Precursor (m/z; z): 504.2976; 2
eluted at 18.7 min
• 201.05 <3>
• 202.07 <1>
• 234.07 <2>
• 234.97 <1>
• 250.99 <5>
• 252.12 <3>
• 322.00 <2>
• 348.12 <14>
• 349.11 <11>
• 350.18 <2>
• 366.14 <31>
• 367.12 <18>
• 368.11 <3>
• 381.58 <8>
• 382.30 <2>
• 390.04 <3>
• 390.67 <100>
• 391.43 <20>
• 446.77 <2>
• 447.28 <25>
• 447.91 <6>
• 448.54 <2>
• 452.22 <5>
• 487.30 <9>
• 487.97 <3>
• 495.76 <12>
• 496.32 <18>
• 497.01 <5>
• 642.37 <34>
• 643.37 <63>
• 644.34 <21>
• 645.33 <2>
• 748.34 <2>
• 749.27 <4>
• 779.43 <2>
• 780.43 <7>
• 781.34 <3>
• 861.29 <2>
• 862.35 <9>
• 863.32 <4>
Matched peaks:
201.05 a2
348.12 b3-H2O
366.14 b3
390.67 y7 2+
447.28 y8 2+
642.37 y6
748.34 b7
Proposed sequence: DIHPTAIIK (99%)
Mods: none
Chemical formula: C46H78N12O13
Calculated monoisotopic mass: 1006.5811 Da
Share of listed intensity explained: 45%
Cleavages seen: 4 of 8
Protein match: Thermosome subunit beta (thsB, Q9HNI0)
Location: 121-129
Taxon: Halobacterium salinarum
Precursor neutral mass: 1006.581 Da
Order taken from the database: P4-I7, I8-K9

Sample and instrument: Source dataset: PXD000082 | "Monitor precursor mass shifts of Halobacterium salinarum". Species listed for the study: Halobacterium salinarum and Homo sapiens. Conditions of this sample: strain: NRC-1; material: gas vesicle-depleted cell lysate; medium: complex Halobacterium medium with trace metals (CM+). The peptides come from proteins digested with trypsin. MS instrument: LTQ Orbitrap | fragmentation: CID. Low-resolution MS/MS; allow 0.5 m/z on fragment masses.